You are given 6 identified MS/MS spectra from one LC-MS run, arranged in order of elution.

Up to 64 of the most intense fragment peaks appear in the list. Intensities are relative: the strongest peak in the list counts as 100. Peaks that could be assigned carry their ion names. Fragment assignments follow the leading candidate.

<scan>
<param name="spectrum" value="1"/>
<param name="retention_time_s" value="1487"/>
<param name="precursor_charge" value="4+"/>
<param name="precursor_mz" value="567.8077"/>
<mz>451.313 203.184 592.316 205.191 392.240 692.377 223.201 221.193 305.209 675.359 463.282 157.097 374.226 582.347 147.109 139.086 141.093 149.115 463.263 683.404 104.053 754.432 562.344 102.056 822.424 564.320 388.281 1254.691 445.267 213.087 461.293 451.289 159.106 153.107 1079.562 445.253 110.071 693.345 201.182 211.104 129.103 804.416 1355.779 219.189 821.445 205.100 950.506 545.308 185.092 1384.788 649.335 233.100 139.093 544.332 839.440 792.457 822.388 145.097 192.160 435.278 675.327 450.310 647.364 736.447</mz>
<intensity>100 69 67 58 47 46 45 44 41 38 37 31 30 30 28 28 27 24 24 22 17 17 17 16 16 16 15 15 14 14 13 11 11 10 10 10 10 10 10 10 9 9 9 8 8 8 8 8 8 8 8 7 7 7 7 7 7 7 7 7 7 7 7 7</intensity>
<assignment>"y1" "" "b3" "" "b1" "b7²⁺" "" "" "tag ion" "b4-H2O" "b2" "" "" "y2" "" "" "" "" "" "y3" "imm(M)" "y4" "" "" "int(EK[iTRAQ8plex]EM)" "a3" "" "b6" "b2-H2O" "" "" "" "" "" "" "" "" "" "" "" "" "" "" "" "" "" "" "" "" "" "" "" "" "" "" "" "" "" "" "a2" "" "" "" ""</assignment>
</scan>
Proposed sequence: [iTRAQ8plex]-SAETEK[iTRAQ8plex]EMATMK[iTRAQ8plex], very high
Monoisotopic mass: 2267.2269 Da | Error: -11.1 ppm | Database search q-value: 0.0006 | Precursor neutral mass: 2267.202 Da

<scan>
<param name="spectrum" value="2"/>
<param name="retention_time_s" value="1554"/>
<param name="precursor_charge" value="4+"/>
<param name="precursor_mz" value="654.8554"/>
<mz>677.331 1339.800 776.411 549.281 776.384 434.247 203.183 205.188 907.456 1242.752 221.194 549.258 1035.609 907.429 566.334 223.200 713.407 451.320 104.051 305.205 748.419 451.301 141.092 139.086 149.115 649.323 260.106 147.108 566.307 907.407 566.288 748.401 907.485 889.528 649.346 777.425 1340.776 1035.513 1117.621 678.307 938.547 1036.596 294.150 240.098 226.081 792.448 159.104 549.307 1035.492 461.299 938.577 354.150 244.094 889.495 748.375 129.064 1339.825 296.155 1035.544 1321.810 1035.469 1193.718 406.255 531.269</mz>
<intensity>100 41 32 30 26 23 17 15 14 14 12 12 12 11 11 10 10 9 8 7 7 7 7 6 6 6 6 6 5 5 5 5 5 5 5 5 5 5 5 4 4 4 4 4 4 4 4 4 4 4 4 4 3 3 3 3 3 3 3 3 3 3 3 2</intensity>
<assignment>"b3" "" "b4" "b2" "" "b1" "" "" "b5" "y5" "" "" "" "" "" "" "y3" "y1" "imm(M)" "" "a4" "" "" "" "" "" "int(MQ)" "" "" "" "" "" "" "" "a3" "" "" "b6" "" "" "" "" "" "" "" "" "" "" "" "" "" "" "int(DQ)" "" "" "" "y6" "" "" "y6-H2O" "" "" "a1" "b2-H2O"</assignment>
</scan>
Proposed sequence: [iTRAQ8plex]-EDQVMQQNPPK[iTRAQ8plex]FDK[iTRAQ8plex], very high
Monoisotopic mass: 2615.4146 Da | Error: -8.4 ppm | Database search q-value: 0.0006 | Precursor neutral mass: 2615.392 Da

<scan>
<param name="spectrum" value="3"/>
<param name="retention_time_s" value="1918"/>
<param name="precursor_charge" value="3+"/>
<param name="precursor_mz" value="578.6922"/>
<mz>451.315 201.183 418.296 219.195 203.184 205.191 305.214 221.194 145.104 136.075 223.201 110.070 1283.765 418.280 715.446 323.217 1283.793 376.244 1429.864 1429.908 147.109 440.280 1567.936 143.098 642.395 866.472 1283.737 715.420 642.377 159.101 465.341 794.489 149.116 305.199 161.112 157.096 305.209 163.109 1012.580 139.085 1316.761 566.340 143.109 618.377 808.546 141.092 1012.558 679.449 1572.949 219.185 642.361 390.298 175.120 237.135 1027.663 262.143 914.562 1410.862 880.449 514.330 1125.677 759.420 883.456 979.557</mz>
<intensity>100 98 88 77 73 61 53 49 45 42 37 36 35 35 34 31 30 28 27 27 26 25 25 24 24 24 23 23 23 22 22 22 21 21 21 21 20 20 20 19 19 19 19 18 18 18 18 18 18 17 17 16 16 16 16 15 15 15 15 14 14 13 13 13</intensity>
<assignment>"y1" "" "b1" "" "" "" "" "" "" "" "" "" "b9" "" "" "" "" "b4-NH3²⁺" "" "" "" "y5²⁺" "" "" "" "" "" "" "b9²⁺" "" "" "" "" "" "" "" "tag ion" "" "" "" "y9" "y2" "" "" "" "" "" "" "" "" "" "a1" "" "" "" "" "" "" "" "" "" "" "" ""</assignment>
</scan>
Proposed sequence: [iTRAQ8plex]-LPRPSSLLDK[iTRAQ8plex], high
Monoisotopic mass: 1733.0661 Da | Error: -6.5 ppm | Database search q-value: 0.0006 | Precursor neutral mass: 1733.055 Da

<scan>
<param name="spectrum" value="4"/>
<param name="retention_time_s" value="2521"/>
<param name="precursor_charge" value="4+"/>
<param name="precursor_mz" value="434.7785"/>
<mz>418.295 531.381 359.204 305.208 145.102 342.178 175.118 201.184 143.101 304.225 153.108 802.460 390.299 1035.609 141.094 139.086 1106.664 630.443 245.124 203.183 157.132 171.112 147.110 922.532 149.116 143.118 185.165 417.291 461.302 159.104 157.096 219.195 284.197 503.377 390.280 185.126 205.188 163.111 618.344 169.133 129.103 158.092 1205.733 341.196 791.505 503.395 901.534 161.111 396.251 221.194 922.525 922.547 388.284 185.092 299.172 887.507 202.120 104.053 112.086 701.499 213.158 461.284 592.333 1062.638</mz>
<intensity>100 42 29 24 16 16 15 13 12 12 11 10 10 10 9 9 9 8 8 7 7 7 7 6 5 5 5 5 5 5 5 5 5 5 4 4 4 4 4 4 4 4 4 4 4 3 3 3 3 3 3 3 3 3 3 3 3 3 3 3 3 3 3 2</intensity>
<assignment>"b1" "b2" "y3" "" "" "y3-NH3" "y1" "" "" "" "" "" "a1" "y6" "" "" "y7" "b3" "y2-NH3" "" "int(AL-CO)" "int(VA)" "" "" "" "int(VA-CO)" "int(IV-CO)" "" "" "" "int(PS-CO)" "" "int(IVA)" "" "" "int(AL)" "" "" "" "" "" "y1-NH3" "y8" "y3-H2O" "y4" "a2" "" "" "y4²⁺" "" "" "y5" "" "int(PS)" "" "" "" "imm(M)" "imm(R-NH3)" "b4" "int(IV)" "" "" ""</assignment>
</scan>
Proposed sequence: [iTRAQ8plex]-LIVALMK[iTRAQ8plex]PSR, very high
Monoisotopic mass: 1735.1004 Da | Error: -8.9 ppm | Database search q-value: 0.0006 | Precursor neutral mass: 1735.085 Da

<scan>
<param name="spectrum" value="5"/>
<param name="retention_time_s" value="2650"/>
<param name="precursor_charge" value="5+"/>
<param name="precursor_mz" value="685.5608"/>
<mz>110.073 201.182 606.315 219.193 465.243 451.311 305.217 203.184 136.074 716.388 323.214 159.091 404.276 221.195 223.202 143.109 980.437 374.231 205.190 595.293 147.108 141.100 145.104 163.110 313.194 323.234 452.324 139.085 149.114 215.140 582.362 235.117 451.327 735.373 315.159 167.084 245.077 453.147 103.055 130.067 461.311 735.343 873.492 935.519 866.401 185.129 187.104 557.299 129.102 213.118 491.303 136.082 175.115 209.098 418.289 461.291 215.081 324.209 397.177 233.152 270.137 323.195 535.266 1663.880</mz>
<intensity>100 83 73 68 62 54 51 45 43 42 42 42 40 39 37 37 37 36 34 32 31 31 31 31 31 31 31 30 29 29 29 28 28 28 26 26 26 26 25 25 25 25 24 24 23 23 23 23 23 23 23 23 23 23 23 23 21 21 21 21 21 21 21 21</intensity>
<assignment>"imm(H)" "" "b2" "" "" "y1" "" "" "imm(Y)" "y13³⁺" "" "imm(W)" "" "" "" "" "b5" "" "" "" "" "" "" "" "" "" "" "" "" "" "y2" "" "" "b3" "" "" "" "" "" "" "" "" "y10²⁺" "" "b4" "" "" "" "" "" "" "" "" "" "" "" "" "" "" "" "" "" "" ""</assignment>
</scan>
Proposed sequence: [iTRAQ8plex]-WDEMNILATYHPADK[iTRAQ8plex]DYGLMK[iTRAQ8plex], high
Monoisotopic mass: 3422.7771 Da | Error: -2.8 ppm | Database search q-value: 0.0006 | Precursor neutral mass: 3422.768 Da

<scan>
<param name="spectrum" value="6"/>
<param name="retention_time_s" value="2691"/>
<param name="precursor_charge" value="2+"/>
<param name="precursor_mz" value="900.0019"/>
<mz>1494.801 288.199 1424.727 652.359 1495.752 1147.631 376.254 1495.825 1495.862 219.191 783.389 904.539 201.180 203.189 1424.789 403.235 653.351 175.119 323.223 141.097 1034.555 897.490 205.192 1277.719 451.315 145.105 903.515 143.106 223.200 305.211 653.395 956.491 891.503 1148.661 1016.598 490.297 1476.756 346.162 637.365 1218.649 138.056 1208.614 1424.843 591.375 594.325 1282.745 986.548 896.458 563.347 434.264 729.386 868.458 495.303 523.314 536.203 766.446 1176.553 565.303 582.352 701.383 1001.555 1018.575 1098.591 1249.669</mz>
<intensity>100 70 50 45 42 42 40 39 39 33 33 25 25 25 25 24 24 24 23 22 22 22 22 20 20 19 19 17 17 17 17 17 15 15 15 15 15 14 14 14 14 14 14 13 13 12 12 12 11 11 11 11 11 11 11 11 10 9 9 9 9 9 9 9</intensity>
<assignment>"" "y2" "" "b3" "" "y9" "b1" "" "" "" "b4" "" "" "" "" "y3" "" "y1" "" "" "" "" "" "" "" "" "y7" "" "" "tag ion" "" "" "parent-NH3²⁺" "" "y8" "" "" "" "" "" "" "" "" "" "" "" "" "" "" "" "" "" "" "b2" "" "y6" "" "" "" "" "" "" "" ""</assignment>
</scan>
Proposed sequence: [iTRAQ8plex]-AFEMLHLHLDLR, very high
Monoisotopic mass: 1797.9867 Da | Error: +1.4 ppm | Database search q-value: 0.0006 | Precursor neutral mass: 1797.989 Da

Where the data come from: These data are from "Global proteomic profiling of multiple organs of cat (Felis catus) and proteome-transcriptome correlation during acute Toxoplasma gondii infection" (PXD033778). The biological source of the sample is Felis catus. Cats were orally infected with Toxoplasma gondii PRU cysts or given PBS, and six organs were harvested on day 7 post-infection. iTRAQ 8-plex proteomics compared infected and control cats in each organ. Conditions of this sample: time: 7 days post-infection. Enzyme: trypsin. MS/MS acquired on TripleTOF 5600.